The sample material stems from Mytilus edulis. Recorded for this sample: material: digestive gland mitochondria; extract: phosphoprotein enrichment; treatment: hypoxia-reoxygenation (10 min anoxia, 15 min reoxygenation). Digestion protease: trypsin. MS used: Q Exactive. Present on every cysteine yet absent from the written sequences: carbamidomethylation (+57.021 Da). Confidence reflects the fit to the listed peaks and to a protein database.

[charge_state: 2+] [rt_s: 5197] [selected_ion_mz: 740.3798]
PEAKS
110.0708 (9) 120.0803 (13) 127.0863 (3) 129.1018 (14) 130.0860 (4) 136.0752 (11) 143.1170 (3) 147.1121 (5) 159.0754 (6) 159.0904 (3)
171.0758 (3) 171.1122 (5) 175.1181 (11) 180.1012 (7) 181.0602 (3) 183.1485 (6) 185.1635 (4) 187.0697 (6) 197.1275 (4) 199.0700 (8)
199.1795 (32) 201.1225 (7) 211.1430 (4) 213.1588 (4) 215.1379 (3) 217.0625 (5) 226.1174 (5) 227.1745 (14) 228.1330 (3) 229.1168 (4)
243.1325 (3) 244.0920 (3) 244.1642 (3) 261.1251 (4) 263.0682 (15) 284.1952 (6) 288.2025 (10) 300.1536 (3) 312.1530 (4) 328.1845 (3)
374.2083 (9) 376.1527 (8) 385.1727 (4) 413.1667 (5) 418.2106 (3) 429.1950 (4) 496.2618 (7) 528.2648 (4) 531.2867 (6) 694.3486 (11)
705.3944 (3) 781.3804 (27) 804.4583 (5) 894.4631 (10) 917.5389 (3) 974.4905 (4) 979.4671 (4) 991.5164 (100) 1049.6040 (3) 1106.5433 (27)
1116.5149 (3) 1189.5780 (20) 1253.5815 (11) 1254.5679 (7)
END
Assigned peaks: y1+ (175.1181), y2+ (288.2025), y4+ (531.2867), y5+ (694.3486), y6+ (781.3804), y7+ (894.4631), y8+ (991.5164), y8++ (496.2618), y9+ (1106.5433), y10+ (1253.5815), b2+ (227.1745), b3+ (374.2083), y8-NH3+ (974.4905), y10-CH4SO+ (1189.5780), a2+ (199.1795), internal-PL-CO (183.1485), internal-LS (201.1225), internal-PL (211.1430), internal-EI-CO (215.1379), internal-EI (243.1325), internal-NE (244.0920), internal-IM[Oxidation] (261.1251), internal-M[Oxidation]D (263.0682), internal-IM[Oxidation]D (376.1527), immonium Y (136.0752)
Best candidate: IIM[Oxidation]DPLSYNEIR
Probability correct: 0.99
Chemical formula: C65H106N16O21S | Mass error: +0.8 ppm | Share of listed intensity explained: 66% | Bond coverage: 9 of 11 | Protein match: CTNNA (MEDL_25726, A0A8S3RZT4) | Protein positions: 200-211 | Observed mass: 1478.745 Da | Order taken from the database: N9-E10